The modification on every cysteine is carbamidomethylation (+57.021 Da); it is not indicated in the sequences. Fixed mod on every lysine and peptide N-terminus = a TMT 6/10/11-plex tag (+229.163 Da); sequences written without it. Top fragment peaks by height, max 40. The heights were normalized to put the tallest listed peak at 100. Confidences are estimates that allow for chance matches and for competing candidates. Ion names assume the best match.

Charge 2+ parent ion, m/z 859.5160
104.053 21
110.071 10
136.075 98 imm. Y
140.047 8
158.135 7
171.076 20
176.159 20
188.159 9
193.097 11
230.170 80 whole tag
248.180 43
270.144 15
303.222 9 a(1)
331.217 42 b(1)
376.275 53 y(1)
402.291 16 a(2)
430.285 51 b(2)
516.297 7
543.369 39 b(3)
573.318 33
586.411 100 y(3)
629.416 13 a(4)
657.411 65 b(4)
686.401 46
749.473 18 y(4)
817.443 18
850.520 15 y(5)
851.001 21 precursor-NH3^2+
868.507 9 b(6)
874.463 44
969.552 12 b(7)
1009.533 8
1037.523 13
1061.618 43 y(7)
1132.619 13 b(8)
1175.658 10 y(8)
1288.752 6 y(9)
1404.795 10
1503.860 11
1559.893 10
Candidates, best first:
- TVLNPNTYPIK (99%)
Calculated monoisotopic mass: 1717.0180 Da; Error: -0.3 ppm; Explained intensity: 66%; Backbone bonds with an ion: 8 of 10; Protein: Aldehyde dehydrogenase domain-containing protein (NEMVEDRAFT_v1g235302, A7SDD6); Position in protein: 538-548; Organism: Nematostella vectensis; Observed mass: 1717.017 Da

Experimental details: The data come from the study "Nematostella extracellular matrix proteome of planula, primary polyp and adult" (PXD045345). Sampled organism(s): Nematostella vectensis. Sample conditions: material: decellularized mesoglea (extracellular matrix). Digested with trypsin. Tandem mass spectra were obtained on Q Exactive.